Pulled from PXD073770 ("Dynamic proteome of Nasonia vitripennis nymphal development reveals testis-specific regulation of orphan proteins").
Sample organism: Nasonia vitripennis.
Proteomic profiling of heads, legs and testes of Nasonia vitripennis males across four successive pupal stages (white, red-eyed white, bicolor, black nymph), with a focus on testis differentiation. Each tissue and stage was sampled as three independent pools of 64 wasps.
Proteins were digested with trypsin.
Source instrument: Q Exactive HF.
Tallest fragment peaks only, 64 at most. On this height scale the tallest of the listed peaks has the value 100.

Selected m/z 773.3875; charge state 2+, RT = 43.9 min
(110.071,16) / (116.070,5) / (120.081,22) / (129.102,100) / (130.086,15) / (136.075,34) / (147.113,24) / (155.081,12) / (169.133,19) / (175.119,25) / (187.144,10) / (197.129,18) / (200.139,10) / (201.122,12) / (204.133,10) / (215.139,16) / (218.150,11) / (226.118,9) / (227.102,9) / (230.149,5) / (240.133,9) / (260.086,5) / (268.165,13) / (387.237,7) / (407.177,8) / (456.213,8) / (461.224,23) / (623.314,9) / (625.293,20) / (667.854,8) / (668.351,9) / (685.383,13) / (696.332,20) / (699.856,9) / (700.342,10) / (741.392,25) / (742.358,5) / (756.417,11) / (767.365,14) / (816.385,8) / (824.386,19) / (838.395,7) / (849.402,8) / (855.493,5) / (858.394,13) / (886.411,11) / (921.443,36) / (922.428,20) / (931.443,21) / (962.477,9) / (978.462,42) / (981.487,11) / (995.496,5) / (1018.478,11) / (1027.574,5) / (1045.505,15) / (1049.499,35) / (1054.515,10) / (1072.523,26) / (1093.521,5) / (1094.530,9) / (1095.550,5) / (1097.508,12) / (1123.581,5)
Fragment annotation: 147.11 (y1) | 204.13 (y2) | 931.44 (y8) | 1018.48 (y9) | 699.86 (y13++) | 700.34 (b13++) | 129.10 (y1-H2O) | 130.09 (y1-NH3) | 741.39 (p-CH4SO++) | 110.07 (imm(H)) | 120.08 (imm(F))
Best hit: FPGLLSHQESM[+15.9949]VGK (prob. 0.90)
PTMs: oxidation on M11; Calculated monoisotopic mass: 1544.7657 Da; Matched intensity: 27%; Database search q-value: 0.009; Protein: Large ribosomal subunit protein uL1 (100115429, A0A7M7GFF0); Measured neutral mass: 1544.760 Da; Stretches of unproven order: P2-L5, H7-V12
Another precursor seems to contribute: LTSADKNGLGDPVAGPGAAGEYTR (3+), giving 175.12 (y1) | 215.14 (b2) | 625.29 (y5) | 696.33 (y6) | 767.37 (y7) | 921.44 (y9) | 978.46 (y10) | 1049.50 (y11)